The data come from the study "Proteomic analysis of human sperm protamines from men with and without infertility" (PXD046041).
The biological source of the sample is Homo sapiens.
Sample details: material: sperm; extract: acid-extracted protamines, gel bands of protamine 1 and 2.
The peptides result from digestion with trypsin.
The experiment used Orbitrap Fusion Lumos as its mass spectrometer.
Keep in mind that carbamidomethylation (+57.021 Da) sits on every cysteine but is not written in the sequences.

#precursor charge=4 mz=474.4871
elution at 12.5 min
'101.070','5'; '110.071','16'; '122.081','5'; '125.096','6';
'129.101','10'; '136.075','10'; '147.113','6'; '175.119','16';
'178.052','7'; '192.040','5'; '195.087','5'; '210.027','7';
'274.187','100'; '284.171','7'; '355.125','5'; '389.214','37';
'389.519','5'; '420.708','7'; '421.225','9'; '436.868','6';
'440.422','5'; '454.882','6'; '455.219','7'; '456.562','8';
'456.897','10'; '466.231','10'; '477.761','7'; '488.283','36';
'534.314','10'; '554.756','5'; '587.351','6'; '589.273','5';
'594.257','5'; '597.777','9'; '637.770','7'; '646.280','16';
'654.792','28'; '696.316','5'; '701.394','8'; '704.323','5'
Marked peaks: 175.12 -> y1, 274.19 -> y2, 389.21 -> y3, 488.28 -> y4, 587.35 -> y5, 701.39 -> y6, 597.78 -> b10^2, 654.79 -> b11^2, 436.87 -> b11^3, 704.32 -> b12^2, 646.28 -> b11-NH3^2, 195.09 -> int GH, 101.07 -> immonium Q, 110.07 -> immonium H, 136.08 -> immonium Y
Candidate sequences:
  NSHQNKGHYQNVVDVR - high
Mods: none
Calculated monoisotopic mass: 1893.9194 Da
Precursor error: -0.1 ppm
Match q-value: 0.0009
Protein match: Semenogelin-2 (SEMG2, Q02383)
Measured neutral mass: 1893.919 Da
Stretches of unproven order: N1-Q10